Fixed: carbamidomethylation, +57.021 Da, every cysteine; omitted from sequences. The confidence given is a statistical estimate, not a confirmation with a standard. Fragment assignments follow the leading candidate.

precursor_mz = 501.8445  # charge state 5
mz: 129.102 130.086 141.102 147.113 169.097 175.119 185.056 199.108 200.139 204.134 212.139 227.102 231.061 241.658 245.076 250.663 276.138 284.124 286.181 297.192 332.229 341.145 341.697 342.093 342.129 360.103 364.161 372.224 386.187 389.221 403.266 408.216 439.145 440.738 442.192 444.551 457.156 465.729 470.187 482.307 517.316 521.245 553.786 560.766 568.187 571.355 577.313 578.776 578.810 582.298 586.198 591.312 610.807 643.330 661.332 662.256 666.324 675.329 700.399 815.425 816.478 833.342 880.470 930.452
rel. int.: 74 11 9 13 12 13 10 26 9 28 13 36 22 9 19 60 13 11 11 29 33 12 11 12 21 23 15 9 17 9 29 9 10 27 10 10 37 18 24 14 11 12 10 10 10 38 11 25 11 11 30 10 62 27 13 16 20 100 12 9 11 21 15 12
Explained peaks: 147.113 is y1, 204.134 is y2, 332.229 is y3, 403.266 is y4, 250.663 is y5(2+), 571.355 is y6, 286.181 is y6(2+), 700.399 is y7, 815.425 is y8, 408.216 is y8(2+), 930.452 is y9, 465.729 is y9(2+), 578.776 is y11(2+), 386.187 is y11(3+), 276.138 is b2, 517.316 is b4, 880.470 is b7, 440.738 is b7(2+), 553.786 is b9(2+), 582.298 is b10(2+), 610.807 is b11(2+), 675.329 is b12(2+), 129.102 is y1-H2O, 130.086 is y1-NH3, 341.697 is y7-H2O(2+), 521.245 is y10-H2O(2+), 212.139 is b2-CH4SO, 666.324 is b12-H2O(2+), 141.102 is internal AP-CO, 169.097 is internal AP, 199.108 is internal PE-CO, 200.139 is internal AK, 227.102 is internal PE, 231.061 is internal DD, 245.076 is internal ED, 284.124 is internal PEG, 297.192 is internal PAK, 341.145 is internal PEGG, 342.093 is internal EDD-H2O, 342.129 is internal PED, 360.103 is internal EDD, 364.161 is internal PEH, 389.221 is internal M[+15.9949]KL, 457.156 is internal PEDD, 470.187 is internal PEGGE, 586.198 is internal PEDDE
Ranking:
- KM[+15.9949]KLPEHPEGGEPEDDEAPAKGK - 0.99
PTMs: oxidation on M2; Formula: C106H169N29O39S; Source protein: Cell growth-regulating nucleolar protein (LYAR, Q9NX58); Protein positions: 286-308; Precursor neutral mass: 2504.186 Da; Order taken from the database: K1-M2, K3-L4, P5-H7, P8-E9, P13-E14

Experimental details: Sample: Homo sapiens. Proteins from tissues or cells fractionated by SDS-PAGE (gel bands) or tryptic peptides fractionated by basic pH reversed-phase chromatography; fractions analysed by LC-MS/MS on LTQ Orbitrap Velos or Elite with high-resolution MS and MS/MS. Protease: trypsin. Fragmentation was carried out by HCD.